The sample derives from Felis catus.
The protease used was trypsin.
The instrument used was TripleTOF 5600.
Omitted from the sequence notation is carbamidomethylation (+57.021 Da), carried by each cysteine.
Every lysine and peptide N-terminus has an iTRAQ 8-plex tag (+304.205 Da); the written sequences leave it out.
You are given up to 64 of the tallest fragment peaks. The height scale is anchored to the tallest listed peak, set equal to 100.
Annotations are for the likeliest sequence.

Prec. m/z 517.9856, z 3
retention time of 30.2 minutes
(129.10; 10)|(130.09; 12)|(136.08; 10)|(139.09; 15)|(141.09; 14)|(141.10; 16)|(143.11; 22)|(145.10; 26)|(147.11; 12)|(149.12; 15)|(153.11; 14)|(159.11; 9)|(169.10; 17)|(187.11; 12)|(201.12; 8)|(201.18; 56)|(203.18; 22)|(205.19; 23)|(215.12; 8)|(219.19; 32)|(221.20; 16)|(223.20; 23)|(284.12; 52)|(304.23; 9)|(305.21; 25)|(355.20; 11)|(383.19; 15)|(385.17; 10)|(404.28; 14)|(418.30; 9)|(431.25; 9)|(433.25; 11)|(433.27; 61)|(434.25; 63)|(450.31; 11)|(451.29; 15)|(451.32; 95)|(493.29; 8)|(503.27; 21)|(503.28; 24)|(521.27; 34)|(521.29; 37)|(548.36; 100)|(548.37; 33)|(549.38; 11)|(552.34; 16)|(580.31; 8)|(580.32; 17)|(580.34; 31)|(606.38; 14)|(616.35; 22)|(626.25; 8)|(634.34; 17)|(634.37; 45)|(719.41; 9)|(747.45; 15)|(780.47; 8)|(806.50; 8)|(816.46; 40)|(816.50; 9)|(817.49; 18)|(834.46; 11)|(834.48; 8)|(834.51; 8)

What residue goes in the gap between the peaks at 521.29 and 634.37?
Between the peaks lies a gap of 113.08, matching leucine or isoleucine (L/I), for which the residue mass is 113.08.

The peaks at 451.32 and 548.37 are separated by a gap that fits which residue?
It works out to 97.05, which fits proline (P) (residue mass 97.05).

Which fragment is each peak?
451.32: y1, 548.37: y2, 434.25: b1, 521.29: b2, 634.37: b3, 747.45: b4, 834.48: b5, 503.27: b2-H2O, 616.35: b3-H2O, 816.46: b5-H2O, 493.29: a2, 606.38: a3, 355.20: internal-SVAP

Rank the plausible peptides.
ESLLSVAPK (secure, 99%)

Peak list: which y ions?
y1 and y2.

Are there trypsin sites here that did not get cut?
None were missed.

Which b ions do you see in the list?
b1, b2, b3, b4 and b5.

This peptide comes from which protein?
4-aminobutyrate aminotransferase, mitochondrial (ABAT, A0ABI7WPM3), residues 145 to 153.